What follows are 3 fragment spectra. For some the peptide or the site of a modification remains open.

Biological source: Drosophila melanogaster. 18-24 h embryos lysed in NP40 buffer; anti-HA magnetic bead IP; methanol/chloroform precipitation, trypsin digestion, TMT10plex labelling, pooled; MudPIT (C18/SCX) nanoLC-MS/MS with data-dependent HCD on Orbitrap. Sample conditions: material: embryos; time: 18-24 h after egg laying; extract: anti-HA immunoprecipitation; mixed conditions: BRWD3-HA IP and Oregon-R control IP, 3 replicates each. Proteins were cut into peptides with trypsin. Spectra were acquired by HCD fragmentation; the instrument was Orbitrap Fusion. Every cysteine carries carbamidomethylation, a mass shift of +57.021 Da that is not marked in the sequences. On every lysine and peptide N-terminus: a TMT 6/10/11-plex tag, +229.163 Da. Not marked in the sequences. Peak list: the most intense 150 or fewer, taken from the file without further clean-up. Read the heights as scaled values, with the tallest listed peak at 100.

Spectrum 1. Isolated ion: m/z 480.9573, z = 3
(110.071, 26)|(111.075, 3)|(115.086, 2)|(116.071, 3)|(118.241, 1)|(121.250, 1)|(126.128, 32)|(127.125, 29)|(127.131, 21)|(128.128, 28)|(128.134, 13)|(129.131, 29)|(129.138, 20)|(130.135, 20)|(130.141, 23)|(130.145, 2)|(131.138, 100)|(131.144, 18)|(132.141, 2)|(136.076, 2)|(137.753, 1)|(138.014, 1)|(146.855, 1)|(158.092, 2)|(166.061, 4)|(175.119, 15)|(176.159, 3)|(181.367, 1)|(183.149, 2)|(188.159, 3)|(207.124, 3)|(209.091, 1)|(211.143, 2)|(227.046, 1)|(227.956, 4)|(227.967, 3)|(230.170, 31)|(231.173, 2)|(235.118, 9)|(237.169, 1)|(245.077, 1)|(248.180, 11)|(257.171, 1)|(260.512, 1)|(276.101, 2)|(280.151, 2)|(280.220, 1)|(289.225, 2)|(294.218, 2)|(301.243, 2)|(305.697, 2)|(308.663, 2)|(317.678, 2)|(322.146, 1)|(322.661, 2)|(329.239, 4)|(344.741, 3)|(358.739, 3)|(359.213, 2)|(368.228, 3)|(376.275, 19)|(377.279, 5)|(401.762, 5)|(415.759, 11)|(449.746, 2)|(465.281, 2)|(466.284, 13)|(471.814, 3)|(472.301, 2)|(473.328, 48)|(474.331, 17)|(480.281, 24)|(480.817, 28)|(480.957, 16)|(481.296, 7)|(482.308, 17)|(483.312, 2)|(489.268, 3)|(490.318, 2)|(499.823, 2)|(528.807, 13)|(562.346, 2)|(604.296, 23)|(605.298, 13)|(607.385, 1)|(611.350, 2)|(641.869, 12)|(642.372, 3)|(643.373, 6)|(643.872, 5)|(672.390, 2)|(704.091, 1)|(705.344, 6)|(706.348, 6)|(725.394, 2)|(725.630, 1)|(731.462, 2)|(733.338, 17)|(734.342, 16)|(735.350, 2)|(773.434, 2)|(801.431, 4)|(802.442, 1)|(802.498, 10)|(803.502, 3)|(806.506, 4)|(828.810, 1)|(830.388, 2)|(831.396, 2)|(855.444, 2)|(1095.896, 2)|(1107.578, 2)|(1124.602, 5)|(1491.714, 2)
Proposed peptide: KENEPPIR
Match confidence: 70%
Could also be: none close
Annotation:
| m/z | ion |
|---|---|
| 175.119 | y1 +R |
| 611.350 | y5 |
| 725.394 | y6 +N |
| 294.218 | b1(2+) +K |
| 358.739 | b2(2+) +E |
| 415.759 | b3(2+) +N |
| 528.807 | b5(2+) +EP |
| 158.092 | y1-NH3 |
| 368.228 | y3-NH3 |
| 465.281 | y4-NH3 |
| 480.957 | p(3+) |
| 230.170 | cleaved tag |
| 126.128 | reporter ion |
| 127.125 | reporter ion |
| 127.131 | reporter ion |
| 128.128 | reporter ion |
| 128.134 | reporter ion |
| 129.131 | reporter ion |
| 129.138 | reporter ion |
| 130.135 | reporter ion |
| 130.141 | reporter ion |
| 130.145 | reporter ion |
| 131.138 | reporter ion |
| 131.144 | reporter ion |
| 132.141 | reporter ion 13C |
| 231.173 | cleaved tag 13C |
| 481.296 | p(3+) 13C |

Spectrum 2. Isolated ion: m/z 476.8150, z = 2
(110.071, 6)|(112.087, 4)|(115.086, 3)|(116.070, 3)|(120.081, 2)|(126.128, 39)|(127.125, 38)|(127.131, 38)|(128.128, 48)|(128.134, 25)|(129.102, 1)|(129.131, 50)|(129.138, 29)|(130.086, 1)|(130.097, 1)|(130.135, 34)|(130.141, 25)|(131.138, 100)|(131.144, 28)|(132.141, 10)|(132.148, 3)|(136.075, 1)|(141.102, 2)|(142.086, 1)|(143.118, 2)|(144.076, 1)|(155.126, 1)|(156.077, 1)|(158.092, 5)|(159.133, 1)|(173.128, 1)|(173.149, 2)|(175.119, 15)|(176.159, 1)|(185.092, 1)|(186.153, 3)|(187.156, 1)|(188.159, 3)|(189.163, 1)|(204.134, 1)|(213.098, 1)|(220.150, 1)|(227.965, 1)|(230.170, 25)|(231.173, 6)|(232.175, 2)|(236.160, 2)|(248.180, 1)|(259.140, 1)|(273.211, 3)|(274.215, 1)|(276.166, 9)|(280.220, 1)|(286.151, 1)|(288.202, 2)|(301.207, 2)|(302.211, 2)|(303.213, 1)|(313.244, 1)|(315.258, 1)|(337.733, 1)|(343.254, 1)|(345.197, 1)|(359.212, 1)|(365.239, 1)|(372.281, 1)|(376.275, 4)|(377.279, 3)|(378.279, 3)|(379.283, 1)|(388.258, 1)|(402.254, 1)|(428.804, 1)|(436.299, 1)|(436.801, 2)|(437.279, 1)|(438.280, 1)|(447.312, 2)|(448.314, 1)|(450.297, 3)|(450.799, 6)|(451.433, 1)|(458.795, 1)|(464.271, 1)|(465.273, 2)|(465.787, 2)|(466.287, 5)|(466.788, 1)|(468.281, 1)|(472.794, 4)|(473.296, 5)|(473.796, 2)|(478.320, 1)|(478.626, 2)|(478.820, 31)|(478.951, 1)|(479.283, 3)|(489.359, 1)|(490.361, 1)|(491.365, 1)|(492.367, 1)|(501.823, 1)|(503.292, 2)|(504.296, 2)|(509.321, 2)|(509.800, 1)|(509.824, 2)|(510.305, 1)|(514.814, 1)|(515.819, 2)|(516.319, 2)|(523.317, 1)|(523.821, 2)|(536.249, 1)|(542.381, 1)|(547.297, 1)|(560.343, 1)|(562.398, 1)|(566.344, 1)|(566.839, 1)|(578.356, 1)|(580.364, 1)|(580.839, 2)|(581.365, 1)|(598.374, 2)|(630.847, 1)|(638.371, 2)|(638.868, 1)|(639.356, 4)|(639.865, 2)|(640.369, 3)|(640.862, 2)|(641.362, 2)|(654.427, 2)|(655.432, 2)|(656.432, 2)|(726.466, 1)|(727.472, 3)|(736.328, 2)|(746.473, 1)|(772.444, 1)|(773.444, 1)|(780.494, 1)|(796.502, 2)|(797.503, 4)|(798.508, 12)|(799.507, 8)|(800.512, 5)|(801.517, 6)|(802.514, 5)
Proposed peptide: not identified

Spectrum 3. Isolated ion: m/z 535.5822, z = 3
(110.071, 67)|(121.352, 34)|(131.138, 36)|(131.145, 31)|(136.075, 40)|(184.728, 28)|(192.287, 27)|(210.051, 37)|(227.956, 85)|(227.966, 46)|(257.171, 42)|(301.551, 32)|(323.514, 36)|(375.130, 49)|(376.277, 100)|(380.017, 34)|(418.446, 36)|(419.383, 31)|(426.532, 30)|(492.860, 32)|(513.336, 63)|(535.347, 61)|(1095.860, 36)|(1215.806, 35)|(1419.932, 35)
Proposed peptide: no reliable match